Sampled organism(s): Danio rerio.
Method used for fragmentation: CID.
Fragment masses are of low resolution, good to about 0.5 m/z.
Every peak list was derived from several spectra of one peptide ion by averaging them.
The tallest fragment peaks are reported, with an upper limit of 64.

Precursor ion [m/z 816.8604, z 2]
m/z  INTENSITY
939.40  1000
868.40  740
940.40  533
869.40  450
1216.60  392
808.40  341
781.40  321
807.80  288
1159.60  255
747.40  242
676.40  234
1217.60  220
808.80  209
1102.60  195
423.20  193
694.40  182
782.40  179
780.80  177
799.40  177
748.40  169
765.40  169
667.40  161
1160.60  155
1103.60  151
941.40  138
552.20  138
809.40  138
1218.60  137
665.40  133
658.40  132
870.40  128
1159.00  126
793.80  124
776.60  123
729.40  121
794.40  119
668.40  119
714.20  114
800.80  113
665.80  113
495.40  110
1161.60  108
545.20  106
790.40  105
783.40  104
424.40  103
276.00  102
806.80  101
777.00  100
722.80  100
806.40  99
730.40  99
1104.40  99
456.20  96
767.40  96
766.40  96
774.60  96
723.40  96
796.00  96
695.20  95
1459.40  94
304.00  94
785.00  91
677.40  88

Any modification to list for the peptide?
Modifications to report: none.

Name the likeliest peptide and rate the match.
TSDLGGYASNDEFTR, 99%

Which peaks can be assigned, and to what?
423.20 y3, 667.40 y5, 781.40 y6, 868.40 y7, 939.40 y8, 1102.60 y9, 1159.60 y10, 1216.60 y11, 665.40 y12^2, 694.40 b7, 765.40 b8, 456.20 b5-18, 676.40 b7-18, 747.40 b8-18, 552.20 y4 or y9^2, 807.80 precursor-18^2, 677.40 b7-18+i, 782.40 y6+i, 869.40 y7+i, 940.40 y8+i, 1103.60 y9+i, 1160.60 y10+i, 1217.60 y11+i

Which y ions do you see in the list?
y3, y5, y6, y7, y8, y9, y10, y11 and y12.

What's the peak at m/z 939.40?
The identity of the m/z 939.40 peak is y8: the last 8 residues (ASNDEFTR), charge 1+.

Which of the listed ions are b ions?
b7 and b8.